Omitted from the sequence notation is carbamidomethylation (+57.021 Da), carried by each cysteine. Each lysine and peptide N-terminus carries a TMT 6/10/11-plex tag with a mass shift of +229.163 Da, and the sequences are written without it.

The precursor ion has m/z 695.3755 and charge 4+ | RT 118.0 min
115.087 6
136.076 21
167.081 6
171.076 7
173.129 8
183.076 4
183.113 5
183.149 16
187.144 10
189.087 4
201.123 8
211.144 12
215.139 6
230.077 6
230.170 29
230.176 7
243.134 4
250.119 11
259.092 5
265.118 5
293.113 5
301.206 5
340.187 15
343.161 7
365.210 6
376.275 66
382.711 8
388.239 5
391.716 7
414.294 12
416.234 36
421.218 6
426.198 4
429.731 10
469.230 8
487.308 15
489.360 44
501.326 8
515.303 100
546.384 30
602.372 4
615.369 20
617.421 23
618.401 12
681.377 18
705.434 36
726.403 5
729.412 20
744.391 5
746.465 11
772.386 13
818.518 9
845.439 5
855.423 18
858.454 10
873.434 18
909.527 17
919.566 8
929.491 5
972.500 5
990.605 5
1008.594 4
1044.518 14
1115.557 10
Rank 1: AISNNEADAVTLDGGLVYEAGLK
Certainty: very likely, 90%
Mods: only the fixed ones
Precursor error: -4.5 ppm
Intensity explained: 42%
Bonds covered: 16 of 22
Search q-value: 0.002
Protein: Serotransferrin (TF, Q29443)
Location: 69-91
Protein's organism: Bos taurus
Labelled peaks: y1 (376.275); y2 (489.360); y3 (546.384); tag ion (230.170); y4 (617.421); immonium Y (136.076); b5 (729.412); b4 (615.369); y6 (909.527); b8 (1044.518); b2 (414.294); y5 (746.465); b9 (1115.557); b6 (858.454); b3 (501.326); LDGG internal (343.161); DGG internal (230.077); b1 (301.206); b7 (929.491); y7 (1008.594)

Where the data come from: This one is from Homo sapiens. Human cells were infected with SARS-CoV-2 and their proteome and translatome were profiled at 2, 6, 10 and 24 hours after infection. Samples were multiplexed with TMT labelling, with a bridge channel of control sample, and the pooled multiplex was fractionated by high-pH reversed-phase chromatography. Sample conditions: run type: fraction series; material: cells; fraction: 3. Cleavage enzyme: trypsin. Note that the data were acquired on Q Exactive HF with HCD fragmentation.